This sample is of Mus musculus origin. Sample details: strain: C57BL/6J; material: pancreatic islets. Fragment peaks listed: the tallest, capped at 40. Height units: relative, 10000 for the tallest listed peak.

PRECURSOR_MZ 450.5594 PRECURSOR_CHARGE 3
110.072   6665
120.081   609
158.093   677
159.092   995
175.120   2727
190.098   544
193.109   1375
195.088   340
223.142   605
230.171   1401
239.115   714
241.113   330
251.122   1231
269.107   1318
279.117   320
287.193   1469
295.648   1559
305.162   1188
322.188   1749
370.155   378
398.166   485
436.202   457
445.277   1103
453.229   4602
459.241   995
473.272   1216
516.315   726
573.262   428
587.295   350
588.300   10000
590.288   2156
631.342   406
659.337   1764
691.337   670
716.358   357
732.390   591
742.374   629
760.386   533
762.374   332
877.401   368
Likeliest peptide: [TMT6plex]-GWN[Deamidated]ATHMFR
Assignment confidence: almost certain, 99%
Mass error: +1.1 ppm
Matched intensity: 89%
Cleavages seen: 8 of 8
From protein: Angiotensin-converting enzyme (Ace, P09470)
Residues: 321-329
Species: Mus musculus
Measured neutral mass: 1348.656 Da
Residues whose order the peaks leave open: none
Fragment matches: {"110.072": "Imm-H", "120.081": "Imm-F", "158.093": "y1-17", "159.092": "Imm-W", "175.120": "y1", "230.171": "tag ion", "239.115": "TH internal", "241.113": "HM-28 internal", "251.122": "MF-28 internal", "269.107": "HM internal", "279.117": "MF internal", "287.193": "b1", "295.648": "y4(2+)", "305.162": "y2-17", "322.188": "y2", "370.155": "THM internal", "436.202": "y3-17", "445.277": "a2", "453.229": "y3", "473.272": "b2", "573.262": "y4-17", "588.300": "b3", "590.288": "y4", "631.342": "a4", "659.337": "b4", "691.337": "y5", "732.390": "a5", "742.374": "b5-18", "760.386": "b5", "762.374": "y6", "877.401": "y7"}